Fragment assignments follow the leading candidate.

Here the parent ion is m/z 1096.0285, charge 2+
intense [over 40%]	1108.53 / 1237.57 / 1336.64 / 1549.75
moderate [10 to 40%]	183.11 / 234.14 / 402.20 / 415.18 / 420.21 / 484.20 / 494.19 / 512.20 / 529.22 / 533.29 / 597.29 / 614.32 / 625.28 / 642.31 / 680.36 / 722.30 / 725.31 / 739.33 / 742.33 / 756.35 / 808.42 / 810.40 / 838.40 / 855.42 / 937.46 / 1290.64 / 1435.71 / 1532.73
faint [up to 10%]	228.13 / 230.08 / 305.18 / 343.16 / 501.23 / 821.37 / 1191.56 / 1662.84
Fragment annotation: 234.14 = y_2 +SK | 305.18 = y_3 +A | 420.21 = y_4 +S(+27.99) | 533.29 = y_5 +I | 680.36 = y_6 +F | 808.42 = y_7 +Q | 937.46 = y_8 +E | 1108.53 = y_10 +GN | 1237.57 = y_11 +E | 1336.64 = y_12 +V | 1435.71 = y_13 +V | 1549.75 = y_14 +N | 1662.84 = y_15 +I | 415.18 = b_4 | 529.22 = b_5 +N | 642.31 = b_6 +I | 756.35 = b_7 +N | 855.42 = b_8 +V | 402.20 = y_4-H2O | 1532.73 = y_14-NH3 | 512.20 = b_5-NH3 | 625.28 = b_6-NH3 | 739.33 = b_7-NH3 | 838.40 = b_8-NH3 | 501.23 = a_5 | 614.32 = a_6 | 228.13 = int NI | 230.08 = int DN | 343.16 = int DNI
Call: LGEDNINVVEGNEQFIS(+27.99)ASK (0.90)
Elemental formula: C93H147N25O36; Mass error: -0.7 ppm; Intensity explained: 84%; Bond coverage: 14 of 19; From protein: Serine protease 1 (PRSS1, P00760); Organism: Bos taurus; Residues whose order the peaks leave open: L1-D4, G11-N12, S19-K20

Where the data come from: Organism of origin: Mus musculus. Experimental condition: material: testis; genotype: wild type; treatment: anti-DNALI1 immunoprecipitation; extract: anti-DNALI1 immunoprecipitate; method: Orbitrap Fusion HCD DDA. The peptides result from digestion with trypsin. Fragment peaks have been charge-reduced to 1+ wherever their charge could be determined.